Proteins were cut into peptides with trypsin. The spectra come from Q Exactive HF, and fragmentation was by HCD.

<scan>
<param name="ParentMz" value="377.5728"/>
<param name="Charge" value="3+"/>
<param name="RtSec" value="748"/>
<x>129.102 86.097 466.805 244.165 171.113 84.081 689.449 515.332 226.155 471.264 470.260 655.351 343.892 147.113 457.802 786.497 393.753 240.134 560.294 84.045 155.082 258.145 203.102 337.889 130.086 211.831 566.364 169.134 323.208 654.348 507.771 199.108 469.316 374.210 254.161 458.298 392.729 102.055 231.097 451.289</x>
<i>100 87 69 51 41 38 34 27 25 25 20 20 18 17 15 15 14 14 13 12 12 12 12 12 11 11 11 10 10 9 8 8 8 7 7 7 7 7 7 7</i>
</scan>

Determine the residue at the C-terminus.
Lysine (K)

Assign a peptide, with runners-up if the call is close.
TPPRIPPKPK - near certain

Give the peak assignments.
84.081 Imm-K-NH3; 86.097 Imm-L/I; 129.102 y1-H2O; 130.086 y1-NH3; 147.113 y1; 171.113 a2; 199.108 b2; 226.155 y2-H2O; 244.165 y2; 254.161 int PR; 323.208 int PPK; 343.892 y9+++; 458.298 y8-NH3++; 466.805 y8++; 469.316 y4; 515.332 y9++; 566.364 y5; 689.449 int PRIPPK